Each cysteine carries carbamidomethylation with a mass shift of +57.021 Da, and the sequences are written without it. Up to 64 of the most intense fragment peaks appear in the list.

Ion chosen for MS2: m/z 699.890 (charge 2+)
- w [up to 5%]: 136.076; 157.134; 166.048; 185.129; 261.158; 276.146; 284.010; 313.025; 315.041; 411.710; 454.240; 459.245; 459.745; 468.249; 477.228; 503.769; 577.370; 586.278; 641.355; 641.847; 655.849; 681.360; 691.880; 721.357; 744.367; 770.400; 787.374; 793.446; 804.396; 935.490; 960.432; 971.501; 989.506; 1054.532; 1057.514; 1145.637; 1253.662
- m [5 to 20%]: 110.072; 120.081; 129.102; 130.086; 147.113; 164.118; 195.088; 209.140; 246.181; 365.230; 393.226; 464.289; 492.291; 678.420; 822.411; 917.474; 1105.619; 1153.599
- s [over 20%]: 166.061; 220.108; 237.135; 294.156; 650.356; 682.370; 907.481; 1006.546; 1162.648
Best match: VHGVVNDTIAFVK (confidence 99%)
Formula: C64H103N17O18 | Calculated monoisotopic mass: 1397.7667 Da | Backbone bonds with an ion: 12 of 12 | Precursor neutral mass: 1397.765 Da
Assignments: 237.135 b2; 1162.648 y11; 650.356 y12^2; 294.156 b3; 907.481 y8; 393.226 b4; 209.140 a2; 110.072 immonium H; 120.081 immonium F; 464.289 y4; 147.113 y1; 246.181 y2; 1153.599 b11; 1105.619 y10; 129.102 y1-H2O; 365.230 a4; 678.420 y6; 492.291 b5; 822.411 b8; 195.088 HG internal; 130.086 y1-NH3; 917.474 b9-H2O; 989.506 b10-NH3; 804.396 b8-H2O; 577.370 y5; 935.490 b9; 459.745 b9-H2O^2 iso1; 459.245 b9-H2O^2; 793.446 y7; 276.146 b3-H2O; 503.769 b10^2; 157.134 IA-CO internal; 641.355 y12-H2O^2; 641.847 y12-NH3^2; 411.710 b8^2; 468.249 b9^2; 721.357 b7; 185.129 IA internal

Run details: The sample material stems from Homo sapiens. Fragmentation was done with HCD.